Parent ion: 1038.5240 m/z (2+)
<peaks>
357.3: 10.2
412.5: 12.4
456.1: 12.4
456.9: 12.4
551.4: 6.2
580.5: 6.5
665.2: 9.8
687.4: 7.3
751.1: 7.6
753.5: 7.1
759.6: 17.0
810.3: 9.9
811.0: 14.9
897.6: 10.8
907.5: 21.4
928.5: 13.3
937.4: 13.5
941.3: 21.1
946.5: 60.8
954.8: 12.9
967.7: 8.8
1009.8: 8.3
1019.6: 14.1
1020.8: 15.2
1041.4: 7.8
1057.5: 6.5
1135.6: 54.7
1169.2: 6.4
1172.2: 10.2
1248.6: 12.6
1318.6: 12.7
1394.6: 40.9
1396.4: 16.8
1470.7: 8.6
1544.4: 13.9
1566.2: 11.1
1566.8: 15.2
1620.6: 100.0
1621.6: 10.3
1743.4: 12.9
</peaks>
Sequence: (+26)-TTQVPQFILDDFIQNDR - unlikely
Fragment annotation:
  907.5 y7
  1135.6 y9
  1248.6 y10
  1620.6 y13
  357.3 b3
  456.1 b4
  941.3 b8
  1169.2 b10
  1544.4 b13
  810.3 b7-18
  811.0 y13(2+) or b7-17
  1621.6 y13 13C

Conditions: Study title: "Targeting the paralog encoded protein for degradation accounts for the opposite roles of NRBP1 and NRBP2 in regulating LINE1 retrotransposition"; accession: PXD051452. This one is from Homo sapiens. Experimental condition: strain: MCF-7; material: cells; extract: immunoprecipitate, in-gel trypsin digest. The protein sample was treated with trypsin for digestion. Fragment m/z values are accurate only to about 0.5.